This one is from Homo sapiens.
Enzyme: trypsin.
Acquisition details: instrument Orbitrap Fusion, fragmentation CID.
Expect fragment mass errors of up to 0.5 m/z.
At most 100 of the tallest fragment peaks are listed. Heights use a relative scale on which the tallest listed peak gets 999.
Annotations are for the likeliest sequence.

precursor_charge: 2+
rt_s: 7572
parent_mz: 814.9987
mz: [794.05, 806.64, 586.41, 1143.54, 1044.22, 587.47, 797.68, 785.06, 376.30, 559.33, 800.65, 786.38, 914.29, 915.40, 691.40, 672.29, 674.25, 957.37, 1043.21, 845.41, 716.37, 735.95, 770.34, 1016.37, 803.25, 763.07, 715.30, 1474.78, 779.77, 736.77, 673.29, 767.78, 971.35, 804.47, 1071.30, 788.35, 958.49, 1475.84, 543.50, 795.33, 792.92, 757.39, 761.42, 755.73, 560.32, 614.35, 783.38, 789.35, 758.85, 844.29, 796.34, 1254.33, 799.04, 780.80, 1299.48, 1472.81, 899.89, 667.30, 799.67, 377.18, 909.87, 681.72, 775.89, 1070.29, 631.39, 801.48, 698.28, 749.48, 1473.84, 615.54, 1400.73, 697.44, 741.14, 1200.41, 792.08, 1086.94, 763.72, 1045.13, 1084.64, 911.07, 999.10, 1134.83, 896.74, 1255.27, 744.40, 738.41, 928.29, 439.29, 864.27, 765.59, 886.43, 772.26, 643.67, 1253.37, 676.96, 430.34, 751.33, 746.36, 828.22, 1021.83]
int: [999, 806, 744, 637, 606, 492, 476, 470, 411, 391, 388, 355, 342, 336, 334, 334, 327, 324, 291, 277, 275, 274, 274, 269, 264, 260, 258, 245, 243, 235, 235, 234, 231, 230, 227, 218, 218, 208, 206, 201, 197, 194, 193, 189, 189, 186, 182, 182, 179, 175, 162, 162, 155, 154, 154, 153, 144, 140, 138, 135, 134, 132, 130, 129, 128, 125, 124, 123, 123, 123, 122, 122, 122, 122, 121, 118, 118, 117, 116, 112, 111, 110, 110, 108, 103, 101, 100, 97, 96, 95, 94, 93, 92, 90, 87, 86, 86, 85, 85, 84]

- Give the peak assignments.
  y1 +K[TMT6plex] (376.30), y3 +PI (586.41), y4 +E (715.30), y5 +E (844.29), y6 +I (957.37), b3 +[TMT6plex]-TVE (559.33), b4 +L (672.29), b6 +IE (914.29), y4-NH3 (698.28), y1+i (377.18), b3+i (560.32), y6+i (958.49)

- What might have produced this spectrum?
  [TMT6plex]-TVELIEEPIK[TMT6plex]
Match probability: 99%
Other candidates: n/a

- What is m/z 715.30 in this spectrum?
  For m/z 715.30, the assignment is y4: the last 4 residues (EPIK), charge 1+.

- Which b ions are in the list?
  b3, b4 and b6.

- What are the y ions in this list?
  y1, y3, y4, y5 and y6.